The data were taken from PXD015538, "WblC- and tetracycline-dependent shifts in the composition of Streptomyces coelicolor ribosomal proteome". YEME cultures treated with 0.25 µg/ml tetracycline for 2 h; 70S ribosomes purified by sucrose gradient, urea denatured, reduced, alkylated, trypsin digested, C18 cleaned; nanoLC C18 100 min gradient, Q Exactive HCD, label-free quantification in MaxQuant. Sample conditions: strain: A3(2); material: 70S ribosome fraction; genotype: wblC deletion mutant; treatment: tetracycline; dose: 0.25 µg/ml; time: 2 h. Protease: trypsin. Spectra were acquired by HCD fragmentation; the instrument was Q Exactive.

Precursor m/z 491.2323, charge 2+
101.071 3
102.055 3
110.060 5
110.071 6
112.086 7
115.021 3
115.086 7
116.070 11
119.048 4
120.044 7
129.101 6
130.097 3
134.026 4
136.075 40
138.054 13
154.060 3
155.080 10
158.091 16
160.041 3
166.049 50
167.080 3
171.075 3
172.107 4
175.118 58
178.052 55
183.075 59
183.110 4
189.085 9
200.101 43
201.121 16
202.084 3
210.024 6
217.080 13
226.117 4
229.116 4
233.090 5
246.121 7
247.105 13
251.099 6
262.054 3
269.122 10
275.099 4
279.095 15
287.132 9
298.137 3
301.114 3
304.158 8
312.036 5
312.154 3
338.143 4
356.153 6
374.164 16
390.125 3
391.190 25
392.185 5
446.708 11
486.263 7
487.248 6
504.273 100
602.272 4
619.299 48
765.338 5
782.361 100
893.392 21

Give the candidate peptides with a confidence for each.
AQYDLSER (confident)

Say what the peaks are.
immonium Q: 101.071
immonium E: 102.055
immonium R-NH3: 112.086
immonium Y: 136.075
y1-NH3: 158.091
a2: 172.107
y1: 175.118
b2-NH3: 183.075
internal LS-H2O: 183.110
internal SE-CO: 189.085
b2: 200.101
internal LS: 201.121
internal SE: 217.080
internal DL: 229.116
internal YD-CO: 251.099
internal YD: 279.095
y2-NH3: 287.132
y2: 304.158
y3-NH3: 374.164
y3: 391.190
y7-H2O 2+: 446.708
y4-H2O: 486.263
y4-NH3: 487.248
y4: 504.273
y5-NH3: 602.272
y5: 619.299
y6-NH3: 765.338
y6: 782.361
y7-NH3: 893.392

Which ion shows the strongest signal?
You are looking at y6 at m/z 782.361, which corresponds to the last 6 residues (YDLSER), charge 1+.

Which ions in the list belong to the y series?
y1, y2, y3, y4, y5 and y6.